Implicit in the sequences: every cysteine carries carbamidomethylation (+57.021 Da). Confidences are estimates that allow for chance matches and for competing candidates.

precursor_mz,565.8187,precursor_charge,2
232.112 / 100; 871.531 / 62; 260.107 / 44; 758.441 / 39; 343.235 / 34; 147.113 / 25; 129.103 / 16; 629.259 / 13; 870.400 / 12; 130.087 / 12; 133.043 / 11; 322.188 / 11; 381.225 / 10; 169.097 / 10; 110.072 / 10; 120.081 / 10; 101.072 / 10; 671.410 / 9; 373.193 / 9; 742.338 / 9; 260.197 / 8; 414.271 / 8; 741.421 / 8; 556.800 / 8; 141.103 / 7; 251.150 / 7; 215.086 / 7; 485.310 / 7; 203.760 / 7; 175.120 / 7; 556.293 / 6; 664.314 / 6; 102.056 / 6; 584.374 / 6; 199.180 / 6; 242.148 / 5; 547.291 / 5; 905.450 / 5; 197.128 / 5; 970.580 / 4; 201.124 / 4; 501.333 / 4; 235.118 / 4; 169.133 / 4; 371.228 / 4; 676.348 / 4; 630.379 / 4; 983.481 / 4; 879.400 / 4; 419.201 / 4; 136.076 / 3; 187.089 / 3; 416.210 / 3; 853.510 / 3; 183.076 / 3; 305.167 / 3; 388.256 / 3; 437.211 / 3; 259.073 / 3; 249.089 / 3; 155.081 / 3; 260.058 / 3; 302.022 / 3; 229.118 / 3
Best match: CVLSSVAAPVK
Confidence in the match: secure, 99%
Lower-ranked matches: none
Modified residues: only the fixed ones | Formula: C49H87N13O15S | Share of listed intensity explained: 64% | Bonds covered: 8 of 10 | Source protein: Obscurin (OBSCN, Q5VST9) | Position in protein: 3206-3216 | Protein's organism: Homo sapiens | Neutral mass: 1129.623 Da | Residues whose order the peaks leave open: C1-V2, P9-V10
Assigned peaks: 129.103 y1-H2O, 130.087 y1-NH3, 133.043 a1, 141.103 internal AP-CO, 147.113 y1, 169.097 internal AP, 169.133 internal PV-CO, 197.128 internal PV, 201.124 internal LS, 232.112 a2, 242.148 internal VAA, 260.107 b2, 343.235 y3, 373.193 b3, 414.271 y4, 485.310 y5, 584.374 y6, 671.410 y7, 741.421 y8-NH3, 758.441 y8, 853.510 y9-H2O, 871.531 y9

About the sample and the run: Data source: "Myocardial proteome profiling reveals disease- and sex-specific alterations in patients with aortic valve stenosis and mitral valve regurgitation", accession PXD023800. The sample was taken from Homo sapiens. Sample details: run type: pooled QC; method: Q Exactive HF-X, label-free data-dependent acquisition, unfractionated. enzyme=trypsin. The data were collected using HCD fragmentation.